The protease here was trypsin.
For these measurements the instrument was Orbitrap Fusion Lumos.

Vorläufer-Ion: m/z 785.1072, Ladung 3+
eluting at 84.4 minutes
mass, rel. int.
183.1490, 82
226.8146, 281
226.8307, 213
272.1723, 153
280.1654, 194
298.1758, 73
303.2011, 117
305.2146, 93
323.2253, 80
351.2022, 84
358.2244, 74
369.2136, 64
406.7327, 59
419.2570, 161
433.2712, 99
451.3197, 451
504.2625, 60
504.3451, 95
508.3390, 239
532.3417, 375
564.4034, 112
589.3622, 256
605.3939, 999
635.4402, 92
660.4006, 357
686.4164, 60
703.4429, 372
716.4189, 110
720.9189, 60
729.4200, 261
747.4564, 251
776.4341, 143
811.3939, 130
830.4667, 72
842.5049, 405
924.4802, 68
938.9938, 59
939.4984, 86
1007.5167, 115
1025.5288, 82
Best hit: [+304.2071]-NGLAC[+47.9847]ITPISALNQPGK[+304.2071], probability 0.90
Calculated mass: 2352.2968 Da; Error: +1.3 ppm; Precursor neutral mass: 2352.300 Da; Residues the ladder does not order: G2-L3, P8-Q14
Fragment matches: 451.3197: y1; 508.3390: y2; 605.3939: y3; 303.2011: y3^2+; 419.2570: b1; 589.3622: b3; 660.4006: b4; 811.3939: b5; 924.4802: b6; 1025.5288: b7; 716.4189: y4-NH3; 830.4667: y5-NH3; 1007.5167: b7-H2O; 280.1654: int(PIS-H2O); 298.1758: int(PIS); 369.2136: int(PISA); 305.2146: tag ion